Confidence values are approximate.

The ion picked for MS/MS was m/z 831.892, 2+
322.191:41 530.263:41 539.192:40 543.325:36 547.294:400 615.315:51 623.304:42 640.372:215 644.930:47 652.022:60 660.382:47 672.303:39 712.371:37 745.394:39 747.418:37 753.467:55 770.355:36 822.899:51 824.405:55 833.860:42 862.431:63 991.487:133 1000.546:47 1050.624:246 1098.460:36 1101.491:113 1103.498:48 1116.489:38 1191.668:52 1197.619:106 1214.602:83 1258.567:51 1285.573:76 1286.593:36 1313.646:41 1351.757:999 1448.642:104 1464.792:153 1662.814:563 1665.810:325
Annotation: y2 = 322.19, y4-NH3 = 530.26, y4 = 547.29, y5 = 660.38, b5 = 672.30, y6 = 747.42, p-H2O^2 = 822.90, y7 = 862.43, y8 = 991.49, b9-H2O = 1098.46, b9 = 1116.49, y10 = 1285.57, y11 = 1448.64
Best match: ITYFM[+15.9949]EDSIPQFR [0.99]
Modified residues: oxidation on M5; Elemental formula: C76H111N17O23S; Calculated mass: 1661.7759 Da; Intensity explained: 23%; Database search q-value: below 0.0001

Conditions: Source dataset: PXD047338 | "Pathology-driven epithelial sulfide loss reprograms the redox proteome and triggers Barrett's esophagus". The sample is from Homo sapiens. The peptides result from digestion with trypsin. Recorded on timsTOF Pro 2.